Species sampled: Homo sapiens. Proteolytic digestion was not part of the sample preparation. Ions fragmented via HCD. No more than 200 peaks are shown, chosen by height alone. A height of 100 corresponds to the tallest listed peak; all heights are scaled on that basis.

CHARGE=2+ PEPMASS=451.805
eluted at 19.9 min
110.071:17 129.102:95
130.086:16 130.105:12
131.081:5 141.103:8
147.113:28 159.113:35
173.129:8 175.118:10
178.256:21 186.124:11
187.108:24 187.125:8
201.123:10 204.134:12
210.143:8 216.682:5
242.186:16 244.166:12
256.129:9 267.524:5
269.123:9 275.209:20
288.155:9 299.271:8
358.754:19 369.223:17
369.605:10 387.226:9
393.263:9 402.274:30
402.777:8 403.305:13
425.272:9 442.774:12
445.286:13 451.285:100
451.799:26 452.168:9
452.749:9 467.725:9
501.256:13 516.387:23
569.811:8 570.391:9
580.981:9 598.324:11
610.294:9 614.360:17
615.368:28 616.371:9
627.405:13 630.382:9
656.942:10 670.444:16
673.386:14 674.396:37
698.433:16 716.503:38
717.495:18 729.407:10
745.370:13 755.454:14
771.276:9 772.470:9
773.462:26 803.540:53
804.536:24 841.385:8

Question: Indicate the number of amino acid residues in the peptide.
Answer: Number of residues: 8.

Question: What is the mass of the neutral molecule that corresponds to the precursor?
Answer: The expression (m/z − 1.00728) × 2 evaluates to 901.595 Da.

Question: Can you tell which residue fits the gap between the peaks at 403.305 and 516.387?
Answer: It works out to 113.082, which fits leucine or isoleucine (L/I) (residue mass 113.084).

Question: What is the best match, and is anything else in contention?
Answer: VSSIIKKK - 99%

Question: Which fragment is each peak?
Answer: 129.102 y1-18; 130.086 y1-17; 130.105 y1-18 13C; 147.113 y1; 159.113 a2; 187.108 b2; 256.129 b3-18; 275.209 y2; 288.155 internal SSI; 358.754 y6(2+); 387.226 b4; 393.263 y7-18(2+); 402.274 y7(2+); 402.777 y7(2+) 13C; 403.305 y3; 516.387 y4; 716.503 y6; 803.540 y7; 804.536 y7 13C